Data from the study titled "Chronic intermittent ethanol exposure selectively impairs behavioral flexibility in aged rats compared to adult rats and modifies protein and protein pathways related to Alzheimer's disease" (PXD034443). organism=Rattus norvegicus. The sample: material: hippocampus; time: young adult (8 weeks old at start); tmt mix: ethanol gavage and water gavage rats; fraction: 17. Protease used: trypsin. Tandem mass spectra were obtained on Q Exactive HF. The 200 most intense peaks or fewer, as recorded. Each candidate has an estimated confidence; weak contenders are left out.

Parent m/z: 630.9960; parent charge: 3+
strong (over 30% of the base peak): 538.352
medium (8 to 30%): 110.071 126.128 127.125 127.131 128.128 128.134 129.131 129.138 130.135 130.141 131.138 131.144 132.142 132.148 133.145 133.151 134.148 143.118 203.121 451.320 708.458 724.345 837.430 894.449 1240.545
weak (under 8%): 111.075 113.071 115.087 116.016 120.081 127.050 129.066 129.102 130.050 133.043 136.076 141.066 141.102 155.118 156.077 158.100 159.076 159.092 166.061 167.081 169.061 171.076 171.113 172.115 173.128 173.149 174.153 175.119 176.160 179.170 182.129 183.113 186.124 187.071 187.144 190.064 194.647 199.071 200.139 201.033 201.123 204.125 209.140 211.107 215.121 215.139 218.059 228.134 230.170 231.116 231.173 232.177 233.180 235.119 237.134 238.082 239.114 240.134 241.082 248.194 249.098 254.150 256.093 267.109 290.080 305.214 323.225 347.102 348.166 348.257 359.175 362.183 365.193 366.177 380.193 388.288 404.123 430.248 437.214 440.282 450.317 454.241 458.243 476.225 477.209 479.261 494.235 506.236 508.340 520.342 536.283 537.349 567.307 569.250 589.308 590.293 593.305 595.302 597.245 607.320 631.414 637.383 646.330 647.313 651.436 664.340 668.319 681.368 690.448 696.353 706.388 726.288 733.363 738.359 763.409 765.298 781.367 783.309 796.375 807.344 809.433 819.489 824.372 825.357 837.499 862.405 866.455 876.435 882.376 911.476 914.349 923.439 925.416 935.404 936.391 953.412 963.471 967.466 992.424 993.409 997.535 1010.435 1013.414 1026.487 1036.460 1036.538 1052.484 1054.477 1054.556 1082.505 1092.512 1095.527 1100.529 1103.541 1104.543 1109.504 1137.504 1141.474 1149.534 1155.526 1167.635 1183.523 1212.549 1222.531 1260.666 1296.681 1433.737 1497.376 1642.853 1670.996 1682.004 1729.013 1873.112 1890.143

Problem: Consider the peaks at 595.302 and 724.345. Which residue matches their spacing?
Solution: The gap amounts to 129.043; the matching residue is glutamate (E) at residue mass 129.043.

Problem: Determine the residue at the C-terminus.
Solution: K, lysine.

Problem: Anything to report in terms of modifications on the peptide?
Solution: Yes. Modification(s): carbamidomethylation on C9 and a TMTpro tag on K14.

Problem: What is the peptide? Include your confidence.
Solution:
1. MVQVHELGC[+57.0215]EGISK[+304.2071] [99%]

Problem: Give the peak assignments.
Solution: 110.071 H immonium; 111.075 H immonium M+1; 126.128 tag reporter; 127.125 tag reporter; 127.131 tag reporter; 128.128 tag reporter; 128.134 tag reporter; 129.131 tag reporter; 129.138 tag reporter; 130.135 tag reporter; 130.141 tag reporter; 131.138 tag reporter; 131.144 tag reporter; 132.142 tag reporter; 132.148 tag reporter; 133.043 C(cam) immonium; 133.145 tag reporter; 133.151 tag reporter; 134.148 tag reporter; 143.118 internal-LG-CO; 159.076 internal-EG-CO; 169.061 internal-EG-H2O; 171.113 internal-LG; 172.115 internal-LG M+1; 173.128 internal-IS-CO; 183.113 internal-IS-H2O; 187.071 internal-EG; 190.064 internal-GC[+57.0215]-CO; 200.139 internal-VQ-CO; 201.123 internal-IS; 203.121 a(2); 204.125 a(2) M+1; 209.140 internal-VH-CO; 218.059 internal-GC[+57.0215]; 228.134 internal-VQ; 231.116 b(2); 237.134 internal-VH; 239.114 internal-HE-CO; 249.098 internal-HE-H2O; 267.109 internal-HE; 290.080 internal-C[+57.0215]E; 305.214 whole tag; 347.102 internal-GC[+57.0215]E; 348.166 internal-VHE-H2O; 359.175 b(3); 362.183 internal-HEL-H2O; 365.193 internal-QVH; 366.177 internal-VHE; 380.193 internal-HEL; 404.123 internal-GC[+57.0215]EG; 430.248 a(4); 437.214 internal-HELG; 451.320 y(1); 458.243 b(4); 479.261 internal-VHEL; 494.235 internal-QVHE; 520.342 y(2)-H2O; 538.352 y(2); 567.307 a(5); 595.302 b(5); 651.436 y(3); 690.448 y(4)-H2O; 696.353 a(6); 708.458 y(4); 724.345 b(6); 809.433 a(7); 819.489 y(5)-H2O; 837.430 b(7); 837.499 y(5); 866.455 a(8); 876.435 b(8)-H2O; 894.449 b(8); 997.535 y(6); 1026.487 a(9); 1036.538 y(7)-H2O; 1054.477 b(9); 1054.556 y(7); 1155.526 a(10); 1167.635 y(8); 1183.523 b(10); 1212.549 a(11); 1222.531 b(11)-H2O; 1240.545 b(11); 1296.681 y(9); 1433.737 y(10); 1642.853 y(12)-H2O

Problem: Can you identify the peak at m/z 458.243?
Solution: The peak at m/z 458.243 belongs to b(4), i.e. the first 4 residues (MVQV), charge 1+.